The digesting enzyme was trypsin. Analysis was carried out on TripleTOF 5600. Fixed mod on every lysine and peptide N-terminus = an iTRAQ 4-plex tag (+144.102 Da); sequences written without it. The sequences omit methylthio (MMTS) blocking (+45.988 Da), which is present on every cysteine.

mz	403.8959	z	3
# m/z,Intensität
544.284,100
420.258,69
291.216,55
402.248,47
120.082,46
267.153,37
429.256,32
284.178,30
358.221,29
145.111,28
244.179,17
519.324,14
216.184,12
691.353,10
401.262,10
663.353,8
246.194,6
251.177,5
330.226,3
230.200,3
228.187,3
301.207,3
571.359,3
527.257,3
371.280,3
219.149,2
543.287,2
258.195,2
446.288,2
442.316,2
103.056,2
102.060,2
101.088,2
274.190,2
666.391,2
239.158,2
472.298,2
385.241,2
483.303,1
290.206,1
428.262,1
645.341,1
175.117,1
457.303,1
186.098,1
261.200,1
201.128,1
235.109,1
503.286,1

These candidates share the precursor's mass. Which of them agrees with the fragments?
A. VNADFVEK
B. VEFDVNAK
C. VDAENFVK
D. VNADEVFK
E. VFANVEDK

Answer: A
Matches (b and y ions) = 9 for A, 2 for B, 2 for C, 6 for D and 2 for E.

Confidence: 99%
Interpreted peaks: 544.28: b4 | 420.26: y2 | 291.22: y1 | 402.25: y2-H2O | 120.08: immonium F | 429.26: b3 | 358.22: b2 | 145.11: intact tag | 244.18: b1 | 519.32: y3 | 216.18: a1 | 691.35: b5 | 401.26: a3 | 330.23: a2 | 527.26: b4-NH3 | 274.19: y1-NH3 | 666.39: y4